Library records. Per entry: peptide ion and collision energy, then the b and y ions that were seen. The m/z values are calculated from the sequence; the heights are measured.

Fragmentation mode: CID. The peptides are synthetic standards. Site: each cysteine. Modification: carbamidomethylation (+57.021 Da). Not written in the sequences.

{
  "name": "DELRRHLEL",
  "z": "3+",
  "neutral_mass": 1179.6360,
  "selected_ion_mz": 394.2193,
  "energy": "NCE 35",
  "ions": [[132.102,6,"y1"],[245.077,2,"b2"],[374.229,2,"y3"],[404.215,7,"b6++"],[460.757,16,"b7++"],[468.791,11,"y7++"],[511.287,2,"y4"],[525.278,100,"b8++"]]
}

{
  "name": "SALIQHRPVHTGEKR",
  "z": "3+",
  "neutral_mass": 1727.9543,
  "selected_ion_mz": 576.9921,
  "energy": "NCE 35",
  "ions": [[175.119,9,"y1"],[272.160,21,"b3"],[295.666,1,"y5++"],[303.214,41,"y2"],[364.196,5,"y6++"],[385.245,7,"b4"],[403.735,8,"b7++"],[462.257,12,"y8++"],[489.278,6,"y4"],[501.796,6,"b9++"],[513.303,5,"b5"],[540.307,20,"y9++"],[570.325,5,"b10++"],[590.326,10,"y5"],[608.837,77,"y10++"],[620.849,4,"b11++"],[649.360,4,"b12++"],[650.362,8,"b6"],[672.866,100,"y11++"],[713.881,98,"b13++"],[727.385,7,"y6"],[729.408,76,"y12++"],[777.929,46,"b14++"],[785.950,34,"y13++"],[806.463,11,"b7"],[821.468,1,"y14++"],[826.453,2,"y7"],[923.506,10,"y8"],[1002.584,3,"b9"]]
}

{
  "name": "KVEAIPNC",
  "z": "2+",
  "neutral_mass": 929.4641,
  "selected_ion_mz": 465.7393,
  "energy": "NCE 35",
  "ions": [[179.048,4,"y1"],[293.091,1,"y2"],[357.213,2,"b3"],[390.144,90,"y3"],[428.250,4,"b4"],[503.228,4,"y4"],[541.334,100,"b5"],[574.265,2,"y5"],[638.387,2,"b6"],[752.430,7,"b7"]]
}

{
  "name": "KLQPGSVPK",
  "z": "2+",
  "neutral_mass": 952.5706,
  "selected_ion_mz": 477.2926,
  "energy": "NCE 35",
  "ions": [[147.113,3,"y1"],[242.186,14,"b2"],[244.166,59,"y2"],[343.234,5,"y3"],[356.703,1,"y7++"],[370.245,22,"b3"],[404.240,1,"b8++"],[413.245,2,"y8++"],[467.298,6,"b4"],[487.287,3,"y5"],[584.340,100,"y6"],[611.351,5,"b6"],[710.420,81,"b7"],[712.399,29,"y7"],[807.472,3,"b8"],[825.483,60,"y8"]]
}